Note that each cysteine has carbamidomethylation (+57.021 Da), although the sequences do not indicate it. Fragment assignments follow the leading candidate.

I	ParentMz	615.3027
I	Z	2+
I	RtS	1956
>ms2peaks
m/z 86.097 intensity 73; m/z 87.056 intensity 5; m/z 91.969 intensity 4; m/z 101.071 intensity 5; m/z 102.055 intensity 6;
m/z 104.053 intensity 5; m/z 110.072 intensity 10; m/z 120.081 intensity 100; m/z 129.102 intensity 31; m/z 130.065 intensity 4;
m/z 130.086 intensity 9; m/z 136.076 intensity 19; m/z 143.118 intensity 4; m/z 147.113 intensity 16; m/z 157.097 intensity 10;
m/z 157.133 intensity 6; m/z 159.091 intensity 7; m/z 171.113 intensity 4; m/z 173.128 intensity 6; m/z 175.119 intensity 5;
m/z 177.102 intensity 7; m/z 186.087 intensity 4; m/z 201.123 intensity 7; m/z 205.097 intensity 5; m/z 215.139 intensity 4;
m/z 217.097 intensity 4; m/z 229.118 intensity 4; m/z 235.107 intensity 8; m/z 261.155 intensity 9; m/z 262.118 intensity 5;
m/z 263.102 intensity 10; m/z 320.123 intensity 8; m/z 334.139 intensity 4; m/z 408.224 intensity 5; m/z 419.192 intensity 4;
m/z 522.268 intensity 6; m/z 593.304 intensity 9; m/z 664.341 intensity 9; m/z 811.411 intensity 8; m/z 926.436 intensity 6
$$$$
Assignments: {"147.11": "y1", "261.16": "y2", "408.22": "y3", "522.27": "y4", "593.30": "y5", "664.34": "y6", "811.41": "y7", "926.44": "y8", "157.10": "b2", "419.19": "b4", "130.09": "y1-NH3", "129.10": "a2", "177.10": "int(GF-CO)", "186.09": "int(AN)", "205.10": "int(GF)", "235.11": "int(FD-CO)", "262.12": "int(NF)", "263.10": "int(FD)", "320.12": "int(GFD)", "334.14": "int(DFA)", "87.06": "imm N", "120.08": "imm F"}
Sequence: VGFDFAANFNK
Match confidence: secure, 99%
Mods: none | Share of listed intensity explained: 61% | Bond coverage: 9 of 10 | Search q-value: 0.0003 | Precursor neutral mass: 1228.591 Da

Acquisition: The peptides result from digestion with trypsin. Spectra were acquired by HCD fragmentation; the instrument was Q Exactive.